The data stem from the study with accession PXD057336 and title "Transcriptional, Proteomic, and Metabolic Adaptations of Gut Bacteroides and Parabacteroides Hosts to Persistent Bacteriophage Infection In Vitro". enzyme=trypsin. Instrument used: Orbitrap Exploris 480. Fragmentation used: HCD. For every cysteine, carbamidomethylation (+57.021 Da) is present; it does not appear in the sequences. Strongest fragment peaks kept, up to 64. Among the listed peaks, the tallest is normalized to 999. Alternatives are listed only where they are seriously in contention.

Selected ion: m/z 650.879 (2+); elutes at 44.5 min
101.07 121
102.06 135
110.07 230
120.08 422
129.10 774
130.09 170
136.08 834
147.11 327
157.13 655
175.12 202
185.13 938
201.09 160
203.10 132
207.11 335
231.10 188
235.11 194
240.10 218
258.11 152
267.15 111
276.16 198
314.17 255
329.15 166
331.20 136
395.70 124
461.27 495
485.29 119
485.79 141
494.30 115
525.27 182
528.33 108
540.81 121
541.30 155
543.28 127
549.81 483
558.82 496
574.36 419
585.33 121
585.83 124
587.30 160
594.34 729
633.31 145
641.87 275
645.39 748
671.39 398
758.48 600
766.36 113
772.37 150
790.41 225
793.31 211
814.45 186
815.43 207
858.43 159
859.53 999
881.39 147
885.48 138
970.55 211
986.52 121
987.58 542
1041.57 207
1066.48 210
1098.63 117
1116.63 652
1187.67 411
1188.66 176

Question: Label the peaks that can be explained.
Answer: 147.11 y1, 276.16 y2, 461.27 y4, 574.36 y5, 645.39 y6, 758.48 y7, 859.53 y8, 987.58 y9, 494.30 y9++, 1116.63 y10, 558.82 y10++, 1187.67 y11, 594.34 y11++, 185.13 b2, 314.17 b3, 543.28 b5, 129.10 y1-H2O, 130.09 y1-NH3, 970.55 y9-NH3, 485.29 y9-H2O++, 485.79 y9-NH3++, 1098.63 y10-H2O, 549.81 y10-H2O++, 585.33 y11-H2O++, 585.83 y11-NH3++, 525.27 b5-H2O, 157.13 a2, 641.87 precursor-H2O++, 201.09 internal AE, 240.10 internal EQ-H2O, 258.11 internal EQ, 329.15 internal AEQ, 101.07 immonium Q, 102.06 immonium E

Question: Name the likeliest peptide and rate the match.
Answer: IAEQTLALGKEK 0.99

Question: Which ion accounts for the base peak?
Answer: m/z 859.53 is y8: the last 8 residues (TLALGKEK), charge 1+.

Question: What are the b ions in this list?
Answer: b2, b3 and b5.

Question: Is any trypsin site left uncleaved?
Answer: Yes, 1: after K10.

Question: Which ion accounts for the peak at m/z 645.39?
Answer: m/z 645.39 = y6; the last 6 residues (ALGKEK), charge 1+.